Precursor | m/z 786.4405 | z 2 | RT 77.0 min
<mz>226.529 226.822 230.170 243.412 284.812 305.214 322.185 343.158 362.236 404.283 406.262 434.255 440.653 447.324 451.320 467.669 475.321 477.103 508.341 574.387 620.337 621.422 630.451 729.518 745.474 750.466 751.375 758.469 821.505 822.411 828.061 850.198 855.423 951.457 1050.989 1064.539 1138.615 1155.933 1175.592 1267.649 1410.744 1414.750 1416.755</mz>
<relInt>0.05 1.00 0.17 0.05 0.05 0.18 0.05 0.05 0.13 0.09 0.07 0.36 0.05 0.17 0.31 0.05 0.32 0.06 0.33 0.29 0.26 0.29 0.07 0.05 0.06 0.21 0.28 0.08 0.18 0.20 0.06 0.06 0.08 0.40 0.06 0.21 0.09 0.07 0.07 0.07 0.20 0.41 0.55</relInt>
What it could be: {"(tmtpro)-EWMAELGK(tmtpro)": "firm"}
PTMs: a TMTpro tag on the N-terminus and a TMTpro tag on K8; Formula: C59[13C]14H116N12[15N]4O19S; Share of listed intensity explained: 43%; Backbone bonds with an ion: 7 of 7; Observed mass: 1570.866 Da; Order not shown by the fragments: none
Peak labels:
451.320 y1 +K(tmtpro)
508.341 y2 +G
621.422 y3 +L
750.466 y4 +E
821.505 y5 +A
1138.615 y7 +WM
434.255 b1 +(tmtpro)-E
620.337 b2 +W
751.375 b3 +M
822.411 b4 +A
951.457 b5 +E
1064.539 b6 +L
406.262 a1
305.214 tag ion

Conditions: Enzyme used for proteolysis: trypsin. Spectra from Orbitrap Fusion Lumos.